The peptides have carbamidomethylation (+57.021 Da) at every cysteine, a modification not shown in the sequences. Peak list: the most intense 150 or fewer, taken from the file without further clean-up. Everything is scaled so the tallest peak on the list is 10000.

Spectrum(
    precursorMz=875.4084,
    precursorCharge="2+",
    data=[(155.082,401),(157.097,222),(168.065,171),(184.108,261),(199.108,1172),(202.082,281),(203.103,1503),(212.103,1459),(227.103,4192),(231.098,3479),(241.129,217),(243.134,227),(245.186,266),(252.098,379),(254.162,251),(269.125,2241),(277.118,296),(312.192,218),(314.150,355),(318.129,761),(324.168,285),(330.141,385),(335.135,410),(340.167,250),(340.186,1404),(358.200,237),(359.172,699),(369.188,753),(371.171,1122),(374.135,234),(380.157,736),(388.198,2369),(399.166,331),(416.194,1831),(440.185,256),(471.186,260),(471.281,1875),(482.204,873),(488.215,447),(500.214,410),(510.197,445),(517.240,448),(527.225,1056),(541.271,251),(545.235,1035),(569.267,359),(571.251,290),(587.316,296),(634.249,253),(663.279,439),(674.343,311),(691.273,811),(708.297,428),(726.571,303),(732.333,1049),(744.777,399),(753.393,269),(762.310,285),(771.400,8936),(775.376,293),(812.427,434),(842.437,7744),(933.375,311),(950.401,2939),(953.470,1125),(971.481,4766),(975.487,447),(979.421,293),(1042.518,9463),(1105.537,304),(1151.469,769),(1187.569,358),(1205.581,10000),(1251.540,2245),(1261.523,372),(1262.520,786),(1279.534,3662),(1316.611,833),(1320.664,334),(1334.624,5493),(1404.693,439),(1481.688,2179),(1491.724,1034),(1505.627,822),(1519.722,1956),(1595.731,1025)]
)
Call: GPNFEYAEAPSRLSPD (confidence 99%)
Mods: none
Formula: C77H112N20O27
Calculated mass: 1748.8006 Da
Mass error: +1.0 ppm
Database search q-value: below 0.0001
From protein: Lipoprotein lipase (Lpl, P11152)
Residues: 186-201
Protein's organism: Mus musculus
Neutral mass: 1748.802 Da
Order not shown by the fragments: G1-P2, R12-L13, P15-D16
Ion assignments: 155.082 [b2], 184.108 [int. PN-CO], 212.103 [int. PN], 231.098 [y2], 241.129 [a3], 252.098 [b3-NH3], 269.125 [b3], 277.118 [int. FE], 318.129 [y3], 359.172 [int. PNF], 388.198 [a4], 399.166 [b4-NH3], 416.194 [b4], 440.185 [int. FEY], 488.215 [int. PNFE], 517.240 [a5], 527.225 [b5-H2O], 545.235 [b5], 587.316 [y5], 674.343 [y6], 691.273 [b6-NH3], 708.297 [b6], 753.393 [y7-H2O], 762.310 [b7-NH3], 771.400 [y7], 842.437 [y8], 953.470 [y9-H2O], 971.481 [y9], 979.421 [b9], 1042.518 [y10], 1187.569 [y11-H2O], 1205.581 [y11], 1316.611 [y12-H2O], 1334.624 [y12], 1481.688 [y13], 1491.724 [a14], 1519.722 [b14], 1595.731 [y14]

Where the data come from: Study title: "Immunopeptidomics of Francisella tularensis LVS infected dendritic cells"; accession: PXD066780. Undigested sample; no protease applied. Data acquired on Q Exactive.